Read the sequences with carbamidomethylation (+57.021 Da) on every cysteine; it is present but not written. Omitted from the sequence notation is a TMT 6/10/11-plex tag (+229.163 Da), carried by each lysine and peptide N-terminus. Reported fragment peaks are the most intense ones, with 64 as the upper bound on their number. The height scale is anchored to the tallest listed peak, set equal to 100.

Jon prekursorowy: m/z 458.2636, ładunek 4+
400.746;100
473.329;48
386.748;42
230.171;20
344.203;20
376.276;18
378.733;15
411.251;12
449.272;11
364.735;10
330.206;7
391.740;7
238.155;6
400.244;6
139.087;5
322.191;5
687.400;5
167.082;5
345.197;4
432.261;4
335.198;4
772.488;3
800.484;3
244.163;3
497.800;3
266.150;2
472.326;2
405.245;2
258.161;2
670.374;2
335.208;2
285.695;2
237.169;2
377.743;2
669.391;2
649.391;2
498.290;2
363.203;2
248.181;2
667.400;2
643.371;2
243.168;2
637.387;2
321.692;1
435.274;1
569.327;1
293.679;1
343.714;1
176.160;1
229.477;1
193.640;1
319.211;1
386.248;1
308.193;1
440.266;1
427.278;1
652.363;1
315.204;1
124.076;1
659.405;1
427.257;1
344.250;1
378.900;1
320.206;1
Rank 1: REATLPPVS[Phospho]PPK
Estimated probability: 99%
Modifications: phosphorylation on S9
Theoretical neutral mass: 1829.0218 Da
Mass error: +1.9 ppm
Matched intensity: 61%
Source protein: Eukaryotic translation initiation factor 4 gamma 1 (Eif4g1, Q6NZJ6)
Position in protein: 1223-1234
Species: Mus musculus
Measured neutral mass: 1829.025 Da
Residues whose order the peaks leave open: V8-S9
Interpreted peaks: y1 (376.276), y2 (473.329), y2++ (237.169), y3++ (285.695), b1++ (193.640), b2++ (258.161), b3++ (293.679), b4 (687.400), b4++ (344.203), b5 (800.484), b5++ (400.746), b6++ (449.272), b7++ (497.800), y4-H3PO4++ (320.206), b2-NH3 (498.290), b3-NH3 (569.327), b4-H2O (669.391), b4-NH3 (670.374), b4-H2O++ (335.198), b5-H2O++ (391.740), b6-H2O++ (440.266), a4 (659.405), a5 (772.488), cleaved tag (230.171)

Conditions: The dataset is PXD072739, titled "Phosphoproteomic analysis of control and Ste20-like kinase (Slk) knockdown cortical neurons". Derived from Mus musculus. Sample conditions: material: cultured cortical neurons; time: 14-15 days in vitro; medium: Basal Medium Eagle with B-27, FBS, glucose, L-glutamine; extract: phosphopeptide enrichment; mixed conditions: control vector (channels 126-128C) and Slk knockdown shRNA (channels 129N-131). enzyme=trypsin. Data were collected with HCD fragmentation on Q Exactive.